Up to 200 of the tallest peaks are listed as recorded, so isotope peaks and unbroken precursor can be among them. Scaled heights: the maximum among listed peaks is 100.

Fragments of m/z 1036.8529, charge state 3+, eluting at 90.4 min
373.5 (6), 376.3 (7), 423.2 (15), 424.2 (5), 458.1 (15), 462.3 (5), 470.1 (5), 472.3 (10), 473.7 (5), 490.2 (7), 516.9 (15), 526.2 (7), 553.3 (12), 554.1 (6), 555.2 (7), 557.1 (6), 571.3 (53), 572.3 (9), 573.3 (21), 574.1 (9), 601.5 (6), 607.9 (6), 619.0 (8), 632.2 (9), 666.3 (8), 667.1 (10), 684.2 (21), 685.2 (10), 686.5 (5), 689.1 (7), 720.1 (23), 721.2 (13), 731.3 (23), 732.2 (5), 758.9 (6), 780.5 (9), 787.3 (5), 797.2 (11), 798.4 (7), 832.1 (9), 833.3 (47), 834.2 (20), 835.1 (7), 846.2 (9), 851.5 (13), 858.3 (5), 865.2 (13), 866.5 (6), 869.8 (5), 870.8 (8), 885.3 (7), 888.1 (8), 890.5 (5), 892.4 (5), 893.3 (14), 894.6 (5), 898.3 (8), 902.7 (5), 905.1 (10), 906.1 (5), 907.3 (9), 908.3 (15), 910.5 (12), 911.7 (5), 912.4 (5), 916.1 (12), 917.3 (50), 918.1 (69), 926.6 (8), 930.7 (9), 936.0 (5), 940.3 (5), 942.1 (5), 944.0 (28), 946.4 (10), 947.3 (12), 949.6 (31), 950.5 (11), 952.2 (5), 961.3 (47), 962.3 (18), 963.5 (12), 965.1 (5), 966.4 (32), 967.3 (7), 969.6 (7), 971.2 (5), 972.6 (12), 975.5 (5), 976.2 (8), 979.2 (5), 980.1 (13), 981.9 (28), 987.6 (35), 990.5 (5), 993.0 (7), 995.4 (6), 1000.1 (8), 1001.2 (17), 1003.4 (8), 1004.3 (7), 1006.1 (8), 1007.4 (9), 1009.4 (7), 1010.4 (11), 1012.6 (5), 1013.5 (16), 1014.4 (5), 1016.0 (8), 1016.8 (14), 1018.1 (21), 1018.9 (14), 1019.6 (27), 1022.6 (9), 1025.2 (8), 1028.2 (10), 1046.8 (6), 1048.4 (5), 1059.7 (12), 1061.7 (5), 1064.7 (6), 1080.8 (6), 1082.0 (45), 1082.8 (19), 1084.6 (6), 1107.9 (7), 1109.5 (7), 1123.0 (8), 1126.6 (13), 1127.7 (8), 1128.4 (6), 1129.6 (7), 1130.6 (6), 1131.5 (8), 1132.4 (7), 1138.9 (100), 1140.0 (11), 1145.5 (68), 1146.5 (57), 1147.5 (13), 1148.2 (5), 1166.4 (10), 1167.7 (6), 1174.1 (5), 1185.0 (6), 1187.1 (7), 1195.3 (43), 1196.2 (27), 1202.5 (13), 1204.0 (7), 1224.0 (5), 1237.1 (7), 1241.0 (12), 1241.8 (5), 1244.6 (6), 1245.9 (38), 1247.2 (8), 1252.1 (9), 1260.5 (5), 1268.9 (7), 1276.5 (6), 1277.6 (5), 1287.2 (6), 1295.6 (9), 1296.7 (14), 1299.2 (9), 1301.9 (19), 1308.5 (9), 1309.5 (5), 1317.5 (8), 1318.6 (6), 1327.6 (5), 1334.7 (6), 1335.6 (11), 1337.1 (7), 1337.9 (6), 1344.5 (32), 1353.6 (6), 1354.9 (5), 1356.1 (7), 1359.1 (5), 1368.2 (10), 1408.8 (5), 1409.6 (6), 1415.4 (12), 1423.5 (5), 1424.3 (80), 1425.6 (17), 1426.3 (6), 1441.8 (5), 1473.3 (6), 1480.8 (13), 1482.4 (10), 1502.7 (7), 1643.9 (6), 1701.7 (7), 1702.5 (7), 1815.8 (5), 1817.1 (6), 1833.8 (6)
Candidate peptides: {"[TMT6plex]-LC[Carbamidomethyl]EVTEAIGDC[Carbamidomethyl]ENLSELILTENLLM": "90%"}
Modifications: a TMT 6/10/11-plex tag on the N-terminus, carbamidomethylation on C2 and carbamidomethylation on C11; Molecular formula: C129[13C]4H223N30[15N]O47S3; Precursor mass error: +2.9 ppm; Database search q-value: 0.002; Precursor neutral mass: 3107.537 Da; Stretches of unproven order: L1-E3, T5-I8, C11-E12, N13-L14, S15-L17, N22-M25
Fragment annotation:
- y4+, 490.2
- y7+, 833.3
- y8+, 946.4
- y13+, 1502.7
- b3+, 632.2
- b4+, 731.3
- b8+, 1145.5
- b9+, 1202.5
- b10+, 1317.5
- b14+, 1833.8
- b14++, 917.3
- b17++, 1082.0
- b18++, 1138.9
- b19++, 1195.3
- b20++, 1245.9
- b14-H2O++, 908.3
- b6+ or b15++, 961.3
- b4+ M+1, 732.2
- y7+ M+1, 834.2
- b8+ M+1, 1146.5
- b10+ M+1, 1318.6

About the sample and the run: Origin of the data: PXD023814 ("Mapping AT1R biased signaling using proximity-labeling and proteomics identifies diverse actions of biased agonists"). Sample from Homo sapiens. Sample conditions: material: cells (streptavidin-enriched proximity-labeled proteins); genotype: doxycycline-inducible AT1R-APEX overexpression; extract: biotin-streptavidin enrichment; method: TMT multiplexed labeling, Orbitrap. Protein cleavage by trypsin. Fragment ions were generated by CID. Low-resolution MS/MS; allow 0.5 m/z on fragment masses.